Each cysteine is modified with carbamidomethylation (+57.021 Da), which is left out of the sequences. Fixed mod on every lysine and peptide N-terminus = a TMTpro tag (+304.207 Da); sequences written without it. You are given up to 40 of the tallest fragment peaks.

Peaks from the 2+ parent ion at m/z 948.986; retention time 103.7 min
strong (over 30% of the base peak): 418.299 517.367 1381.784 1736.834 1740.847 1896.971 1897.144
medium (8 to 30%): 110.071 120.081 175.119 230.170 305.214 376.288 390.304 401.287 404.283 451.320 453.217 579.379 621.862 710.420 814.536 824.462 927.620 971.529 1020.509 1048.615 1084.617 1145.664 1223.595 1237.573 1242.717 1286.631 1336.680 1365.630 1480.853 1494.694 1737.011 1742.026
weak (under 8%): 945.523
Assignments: 175.119 is y1 +R, 401.287 is y3 +IL, 1237.573 is y10, 1365.630 is y11 +Q, 404.283 is b1 +V, 1020.509 is b6, 376.288 is a1, 1896.971 is precursor, 305.214 is tag ion
Best match: VQQACEMVMDILR (confidence 0.90)
Elemental formula: C73[13C]7H138N20[15N]2O24S3
Calculated monoisotopic mass: 1895.9592 Da
Neutral mass: 1895.957 Da
Order taken from the database: A4-E6, M7-D10

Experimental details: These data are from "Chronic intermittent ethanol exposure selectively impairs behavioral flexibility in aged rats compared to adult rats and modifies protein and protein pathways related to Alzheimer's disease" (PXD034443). The sample analysed here came from Rattus norvegicus. The sample: material: hippocampus; time: young adult (8 weeks old at start); tmt mix: ethanol gavage and water gavage rats; fraction: 8. Enzyme used for proteolysis: trypsin. Run on Q Exactive HF.